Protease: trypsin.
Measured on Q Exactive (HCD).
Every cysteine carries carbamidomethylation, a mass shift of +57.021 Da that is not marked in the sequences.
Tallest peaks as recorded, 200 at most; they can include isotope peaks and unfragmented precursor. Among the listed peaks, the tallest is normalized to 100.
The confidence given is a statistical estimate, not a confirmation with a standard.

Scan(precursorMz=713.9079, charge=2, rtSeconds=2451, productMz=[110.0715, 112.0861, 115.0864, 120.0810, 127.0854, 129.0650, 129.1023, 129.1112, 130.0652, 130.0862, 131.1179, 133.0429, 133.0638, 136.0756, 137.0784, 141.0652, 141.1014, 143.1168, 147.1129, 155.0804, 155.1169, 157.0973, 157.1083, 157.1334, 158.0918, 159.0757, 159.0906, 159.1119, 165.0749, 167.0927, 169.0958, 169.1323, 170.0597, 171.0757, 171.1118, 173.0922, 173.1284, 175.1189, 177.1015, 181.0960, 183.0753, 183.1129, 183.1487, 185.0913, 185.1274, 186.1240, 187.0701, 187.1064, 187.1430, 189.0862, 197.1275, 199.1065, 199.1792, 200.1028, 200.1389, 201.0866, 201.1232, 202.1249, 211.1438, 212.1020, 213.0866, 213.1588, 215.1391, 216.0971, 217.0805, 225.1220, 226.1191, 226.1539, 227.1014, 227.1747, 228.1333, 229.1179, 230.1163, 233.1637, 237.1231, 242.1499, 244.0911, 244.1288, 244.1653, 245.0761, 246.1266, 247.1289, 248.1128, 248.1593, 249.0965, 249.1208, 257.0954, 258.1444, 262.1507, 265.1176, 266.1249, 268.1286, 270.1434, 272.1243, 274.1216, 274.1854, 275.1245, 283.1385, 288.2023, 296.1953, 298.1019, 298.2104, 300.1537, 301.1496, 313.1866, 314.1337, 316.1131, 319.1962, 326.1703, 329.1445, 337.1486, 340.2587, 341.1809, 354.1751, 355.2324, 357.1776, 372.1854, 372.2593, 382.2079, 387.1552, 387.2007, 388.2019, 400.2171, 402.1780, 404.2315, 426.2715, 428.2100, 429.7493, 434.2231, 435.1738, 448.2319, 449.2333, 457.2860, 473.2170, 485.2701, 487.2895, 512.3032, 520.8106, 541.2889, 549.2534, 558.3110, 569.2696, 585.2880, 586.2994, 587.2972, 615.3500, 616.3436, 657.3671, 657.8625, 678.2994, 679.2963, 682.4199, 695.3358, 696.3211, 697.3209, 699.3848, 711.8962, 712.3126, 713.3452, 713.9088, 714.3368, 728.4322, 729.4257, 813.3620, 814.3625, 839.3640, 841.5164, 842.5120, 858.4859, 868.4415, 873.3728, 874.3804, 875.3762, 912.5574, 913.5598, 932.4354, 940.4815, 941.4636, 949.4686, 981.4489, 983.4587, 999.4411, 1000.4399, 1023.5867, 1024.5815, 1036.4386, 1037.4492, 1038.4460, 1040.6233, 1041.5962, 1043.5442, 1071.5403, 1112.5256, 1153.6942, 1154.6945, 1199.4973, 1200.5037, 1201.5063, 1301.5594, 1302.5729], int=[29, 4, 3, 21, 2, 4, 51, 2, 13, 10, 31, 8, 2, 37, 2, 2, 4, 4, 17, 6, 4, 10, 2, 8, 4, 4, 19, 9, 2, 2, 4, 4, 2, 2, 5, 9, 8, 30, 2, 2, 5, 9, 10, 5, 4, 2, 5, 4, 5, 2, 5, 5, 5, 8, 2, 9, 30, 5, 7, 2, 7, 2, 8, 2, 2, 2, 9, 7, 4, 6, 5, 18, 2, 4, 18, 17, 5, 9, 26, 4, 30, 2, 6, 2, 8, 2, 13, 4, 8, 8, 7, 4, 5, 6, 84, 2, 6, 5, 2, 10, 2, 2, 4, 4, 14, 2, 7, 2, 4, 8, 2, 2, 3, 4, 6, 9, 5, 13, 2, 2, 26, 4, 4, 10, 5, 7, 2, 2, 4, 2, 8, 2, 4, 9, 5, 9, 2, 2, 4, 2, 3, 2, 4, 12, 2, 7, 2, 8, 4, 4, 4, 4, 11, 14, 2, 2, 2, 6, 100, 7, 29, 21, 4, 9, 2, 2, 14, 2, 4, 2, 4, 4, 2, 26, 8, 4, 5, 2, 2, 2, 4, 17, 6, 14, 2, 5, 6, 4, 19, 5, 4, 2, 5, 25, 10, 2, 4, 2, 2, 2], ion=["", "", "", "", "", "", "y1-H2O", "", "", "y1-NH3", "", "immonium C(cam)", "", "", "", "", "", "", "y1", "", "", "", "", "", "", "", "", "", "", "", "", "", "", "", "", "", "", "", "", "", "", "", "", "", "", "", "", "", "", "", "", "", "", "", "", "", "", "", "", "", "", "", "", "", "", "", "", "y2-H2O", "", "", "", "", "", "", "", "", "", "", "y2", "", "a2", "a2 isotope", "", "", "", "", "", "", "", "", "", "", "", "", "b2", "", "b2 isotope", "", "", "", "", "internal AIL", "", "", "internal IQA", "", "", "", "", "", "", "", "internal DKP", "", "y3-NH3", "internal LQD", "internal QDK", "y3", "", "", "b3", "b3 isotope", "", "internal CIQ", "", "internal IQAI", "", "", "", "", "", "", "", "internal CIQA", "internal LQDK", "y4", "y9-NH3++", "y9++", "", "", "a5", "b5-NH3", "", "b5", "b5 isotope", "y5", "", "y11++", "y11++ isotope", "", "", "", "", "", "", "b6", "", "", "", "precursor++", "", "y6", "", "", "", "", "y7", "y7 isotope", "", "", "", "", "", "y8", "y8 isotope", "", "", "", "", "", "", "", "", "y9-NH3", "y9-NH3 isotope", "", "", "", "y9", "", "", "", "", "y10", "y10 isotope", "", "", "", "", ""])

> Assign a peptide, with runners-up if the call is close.
ICIQAILQDKPK - near certain

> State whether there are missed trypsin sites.
None were missed.

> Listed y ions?
y1, y2, y3, y4, y5, y6, y7, y8, y9, y10 and y11.